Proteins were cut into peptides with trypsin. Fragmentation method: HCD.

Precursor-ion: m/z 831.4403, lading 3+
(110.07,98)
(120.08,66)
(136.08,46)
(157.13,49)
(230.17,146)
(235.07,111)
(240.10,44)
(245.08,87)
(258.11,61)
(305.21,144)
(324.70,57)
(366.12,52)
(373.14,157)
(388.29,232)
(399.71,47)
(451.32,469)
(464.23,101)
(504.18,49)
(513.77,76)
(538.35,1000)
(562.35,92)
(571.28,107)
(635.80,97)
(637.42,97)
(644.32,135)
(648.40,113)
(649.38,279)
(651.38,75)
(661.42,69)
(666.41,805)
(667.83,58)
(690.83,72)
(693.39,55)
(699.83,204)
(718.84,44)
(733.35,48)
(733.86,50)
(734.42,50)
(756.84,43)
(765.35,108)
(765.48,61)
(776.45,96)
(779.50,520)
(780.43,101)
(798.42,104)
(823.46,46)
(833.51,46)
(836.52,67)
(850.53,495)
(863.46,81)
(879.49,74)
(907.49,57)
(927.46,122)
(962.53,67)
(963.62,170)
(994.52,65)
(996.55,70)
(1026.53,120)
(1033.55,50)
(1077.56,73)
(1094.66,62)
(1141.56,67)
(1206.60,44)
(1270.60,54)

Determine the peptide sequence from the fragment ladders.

Precursor neutral mass is 2491.299 Da (m/z 831.4403, charge state 3+).

y-ion series, C-terminus onward, starting at 19.018 (water plus a proton):
y1 451.32: +432.30 = K(+304.21)
y2 538.35: +87.03 = S
y3 666.41: +128.06 = Q
y4 779.50: +113.09 = L/I
y5 850.53: +71.03 = A
y6 963.62: +113.09 = L/I
y7 1094.66: +131.04 = M
From the last y ion to the intact peptide (MH+): 1397.65 = residues left unassigned

b-ion ladder, read starting at the N-terminus, from a single proton (1.007):
b2 235.07: +234.06 = a gap (could be M(+15.99) + S, in either order)
b3 366.12: +131.05 = M
b4 798.42: +432.30 = K(+304.21)
b5 927.46: +129.04 = E
b6 1026.53: +99.07 = V
b7 1141.56: +115.03 = D
b8 1270.60: +129.04 = E

The complement of y 1094.66 lies 128.05 from b 1270.60: Q

Partial sequence: <gap 234.06>MK[TMTpro]EVDEQMLALQSK[TMTpro]. Any L could be I.

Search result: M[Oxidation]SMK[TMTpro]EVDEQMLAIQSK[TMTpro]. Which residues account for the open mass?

- M[Oxidation]S: calculated 234.067, observed 234.06
The whole peptide comes to 2491.298 Da, against 2491.299 measured.

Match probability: 95%
Annotated peaks: 538.35 y2, 666.41 y3, 779.50 y4, 850.53 y5, 451.32 y1, 649.38 y3-NH3, 699.83 b9^2+, 963.62 y6, 373.14 internal DEQ, 305.21 tag ion, 927.46 b5, 1026.53 b6, 648.40 y3-H2O, 235.07 b2, 765.35 b10^2+, 571.28 b7^2+, 798.42 b4, 780.43 internal SMK[TMTpro]E, 464.23 b5^2+, 635.80 b8^2+, 776.45 internal K[TMTpro]EVD, 562.35 internal K[TMTpro]E, 245.08 internal DE, 863.46 b5-CH4SO, 513.77 b6^2+, 651.38 internal SMK[TMTpro], 1077.56 b7-CH4SO, 690.83 b9-H2O^2+, 661.42 internal K[TMTpro]EV, 962.53 b6-CH4SO, 1141.56 b7, 1094.66 y7, 258.11 internal EQ, 324.70 y3-H2O^2+, 693.39 internal MK[TMTpro]E, 1270.60 b8, 366.12 b3, 734.42 b4-CH4SO, 504.18 internal DEQM, 399.71 b4^2+, 833.51 y5-NH3, 1206.60 b8-CH4SO, 240.10 internal EQ-H2O, 756.84 b10-NH3^2+